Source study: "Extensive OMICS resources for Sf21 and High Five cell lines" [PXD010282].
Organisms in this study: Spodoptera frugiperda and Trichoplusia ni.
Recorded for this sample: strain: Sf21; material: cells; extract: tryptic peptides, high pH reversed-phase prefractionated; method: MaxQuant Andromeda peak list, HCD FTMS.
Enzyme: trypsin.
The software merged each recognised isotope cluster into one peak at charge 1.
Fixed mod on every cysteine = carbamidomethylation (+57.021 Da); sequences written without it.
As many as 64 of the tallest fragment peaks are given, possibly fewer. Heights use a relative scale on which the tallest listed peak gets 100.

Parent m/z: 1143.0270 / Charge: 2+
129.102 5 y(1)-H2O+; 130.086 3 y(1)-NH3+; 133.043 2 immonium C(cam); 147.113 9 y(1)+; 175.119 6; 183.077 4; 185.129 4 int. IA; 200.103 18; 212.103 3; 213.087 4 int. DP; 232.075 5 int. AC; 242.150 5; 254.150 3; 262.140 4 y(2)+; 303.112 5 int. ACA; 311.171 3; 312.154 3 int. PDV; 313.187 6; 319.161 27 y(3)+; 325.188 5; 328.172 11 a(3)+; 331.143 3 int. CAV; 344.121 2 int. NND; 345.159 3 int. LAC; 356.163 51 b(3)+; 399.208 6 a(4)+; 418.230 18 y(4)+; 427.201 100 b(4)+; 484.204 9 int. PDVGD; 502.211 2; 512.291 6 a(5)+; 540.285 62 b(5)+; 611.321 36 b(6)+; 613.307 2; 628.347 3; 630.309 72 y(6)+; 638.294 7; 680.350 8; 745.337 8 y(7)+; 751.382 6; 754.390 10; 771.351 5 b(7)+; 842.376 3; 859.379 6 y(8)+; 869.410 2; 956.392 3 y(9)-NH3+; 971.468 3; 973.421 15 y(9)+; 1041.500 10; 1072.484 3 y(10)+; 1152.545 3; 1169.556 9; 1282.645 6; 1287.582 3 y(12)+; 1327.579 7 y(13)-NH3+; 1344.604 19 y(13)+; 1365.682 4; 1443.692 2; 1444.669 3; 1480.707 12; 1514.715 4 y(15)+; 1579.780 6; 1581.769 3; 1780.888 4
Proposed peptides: {"[-17.0265]-QMIALACAVGNTVNNDPDVGDK": "99%"}
Modified residues: cyclisation to pyroglutamate on the N-terminus; Monoisotopic mass: 2284.0464 Da; Error: -3.0 ppm; Bonds covered: 16 of 21; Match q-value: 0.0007; Precursor neutral mass: 2284.039 Da